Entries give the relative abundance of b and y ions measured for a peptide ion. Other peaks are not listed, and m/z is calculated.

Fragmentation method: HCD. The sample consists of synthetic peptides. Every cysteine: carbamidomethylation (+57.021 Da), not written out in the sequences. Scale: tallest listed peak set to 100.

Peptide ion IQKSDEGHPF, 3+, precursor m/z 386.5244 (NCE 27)
166.086(4%) = y1
242.150(5%) = b2
263.139(100%) = y2
286.656(1%) = b5^2+
400.198(1%) = y3
448.217(4%) = b8^2+
457.219(9%) = y4
458.712(17%) = y8^2+
496.743(3%) = b9^2+
522.741(16%) = y9^2+
586.262(9%) = y5
701.289(6%) = y6
758.368(2%) = b7
788.321(29%) = y7
916.416(1%) = y8

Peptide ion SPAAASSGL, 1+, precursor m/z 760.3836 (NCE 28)
185.092(8%) = b2
189.123(3%) = y2
256.129(31%) = b3
276.155(9%) = y3
327.166(71%) = b4
363.187(8%) = y4
398.203(100%) = b5
434.225(11%) = y5
485.235(35%) = b6
505.262(15%) = y6
572.267(13%) = b7
576.299(3%) = y7
629.289(13%) = b8
673.352(7%) = y8

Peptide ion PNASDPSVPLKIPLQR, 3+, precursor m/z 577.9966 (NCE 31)
175.119(10%) = y1
212.103(42%) = b2
257.161(5%) = y4^2+
283.140(20%) = b3
303.178(1%) = y2
370.172(5%) = b4
377.750(7%) = y6^2+
416.262(2%) = y3
434.292(4%) = y7^2+
482.819(64%) = y8^2+
485.199(47%) = b5
513.314(100%) = y4
532.353(8%) = y9^2+
575.869(3%) = y10^2+
582.252(2%) = b6
610.338(2%) = b12^2+
624.395(79%) = y11^2+
626.398(42%) = y5
669.284(18%) = b7
681.909(8%) = y12^2+
715.406(8%) = b14^2+
725.425(17%) = y13^2+
754.493(31%) = y6
760.943(28%) = y14^2+
768.352(19%) = b8
817.965(29%) = y15^2+
867.577(11%) = y7
964.630(99%) = y8
978.489(3%) = b10
1150.731(2%) = y10
1247.783(6%) = y11
1362.810(1%) = y12

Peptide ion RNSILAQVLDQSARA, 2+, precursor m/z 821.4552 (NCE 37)
246.156(6%) = y2
271.151(5%) = b2
317.193(6%) = y3
358.183(7%) = b3
392.227(5%) = b7^2+
404.225(6%) = y4
441.761(5%) = b8^2+
471.267(8%) = b4
532.284(100%) = y5
584.352(14%) = b5
647.311(7%) = y6
655.389(14%) = b6
760.395(8%) = y7
776.931(11%) = b14^2+
783.447(27%) = b7
859.463(9%) = y8
882.516(16%) = b8
987.522(12%) = y9
995.600(14%) = b9
1058.559(19%) = y10
1110.627(68%) = b10
1171.643(15%) = y11
1238.685(4%) = b11
1284.727(6%) = y12
1325.717(3%) = b12
1371.759(7%) = y13
1396.754(3%) = b13
1485.802(10%) = y14

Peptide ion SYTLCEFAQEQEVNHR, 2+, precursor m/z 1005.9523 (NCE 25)
175.119(33%) = y1
352.150(17%) = b3
426.221(83%) = y3
525.289(33%) = y4
654.332(33%) = y5
693.823(17%) = y11^2+
773.839(50%) = y12^2+
782.390(67%) = y6
830.381(67%) = y13^2+
880.905(100%) = y14^2+
911.433(50%) = y7
1039.492(100%) = y8
1110.529(100%) = y9
1257.597(67%) = y10
1386.640(50%) = y11
1546.670(50%) = y12

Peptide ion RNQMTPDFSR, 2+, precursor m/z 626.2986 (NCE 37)
175.119(48%) = y1
262.151(8%) = y2
271.151(5%) = b2
311.153(2%) = y5^2+
316.153(2%) = b5^2+
399.210(7%) = b3
409.219(97%) = y3
524.246(2%) = y4
530.250(12%) = b4
621.299(18%) = y5
631.298(24%) = b5
722.347(7%) = y6
728.351(4%) = b6
843.378(100%) = b7
853.387(12%) = y7
981.446(8%) = y8
990.446(6%) = b8
1077.478(8%) = b9
1095.489(20%) = y9

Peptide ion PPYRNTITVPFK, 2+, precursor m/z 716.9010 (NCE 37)
147.113(38%) = y1
294.181(41%) = y2
358.176(1%) = b3
365.188(9%) = b6^2+
391.234(100%) = y3
421.730(10%) = b7^2+
472.253(30%) = b8^2+
490.302(5%) = y4
514.277(4%) = b4
521.788(10%) = b9^2+
570.314(5%) = b10^2+
591.350(1%) = y5
668.375(7%) = y11^2+
729.368(5%) = b6
842.452(10%) = b7
943.500(33%) = b8
1042.568(62%) = b9
1286.689(4%) = b11
1335.742(4%) = y11

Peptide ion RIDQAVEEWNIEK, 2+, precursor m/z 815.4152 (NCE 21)
147.113(44%) = y1
276.155(66%) = y2
385.219(100%) = b3
389.239(23%) = y3
503.282(26%) = y4
564.278(17%) = b9^2+
621.299(42%) = b10^2+
677.841(59%) = b11^2+
683.383(33%) = b6
689.362(36%) = y5
812.426(38%) = b7
818.404(37%) = y6
941.469(68%) = b8
947.447(15%) = y7
1127.548(31%) = b9
1241.591(56%) = b10
1245.611(61%) = y10
1354.675(65%) = b11
1483.718(60%) = b12